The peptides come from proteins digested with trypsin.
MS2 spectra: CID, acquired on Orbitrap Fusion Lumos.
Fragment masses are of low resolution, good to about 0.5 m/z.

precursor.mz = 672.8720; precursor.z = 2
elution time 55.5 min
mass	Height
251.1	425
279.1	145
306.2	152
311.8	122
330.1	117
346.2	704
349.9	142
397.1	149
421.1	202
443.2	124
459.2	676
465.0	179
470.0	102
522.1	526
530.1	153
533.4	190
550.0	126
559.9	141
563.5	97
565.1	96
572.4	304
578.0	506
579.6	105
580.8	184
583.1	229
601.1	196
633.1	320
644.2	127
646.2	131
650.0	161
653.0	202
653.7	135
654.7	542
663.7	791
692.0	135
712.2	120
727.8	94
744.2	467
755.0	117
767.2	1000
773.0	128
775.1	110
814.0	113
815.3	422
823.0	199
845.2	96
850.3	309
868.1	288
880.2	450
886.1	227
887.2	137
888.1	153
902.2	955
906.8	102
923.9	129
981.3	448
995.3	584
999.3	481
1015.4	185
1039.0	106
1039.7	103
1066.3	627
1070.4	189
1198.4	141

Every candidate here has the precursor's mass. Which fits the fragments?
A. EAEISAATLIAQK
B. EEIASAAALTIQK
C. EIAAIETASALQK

A = EAEISAATLIAQK. Matched b and y ions per candidate: 16 for A, 8 for B and 4 for C.

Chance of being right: 0.99
Assigned peaks: 346.2 y3; 459.2 y4; 744.2 y7; 815.3 y8; 902.2 y9; 1015.4 y10; 330.1 b3; 443.2 b4; 530.1 b5; 601.1 b6; 773.0 b8; 886.1 b9; 999.3 b10; 1070.4 b11; 1198.4 b12; 311.8 b3-H2O; 583.1 b6-H2O; 755.0 b8-H2O; 868.1 b9-H2O; 981.3 b10-H2O; 572.4 y5 or y11++; 663.7 precursor-H2O++; 887.2 b9 isotope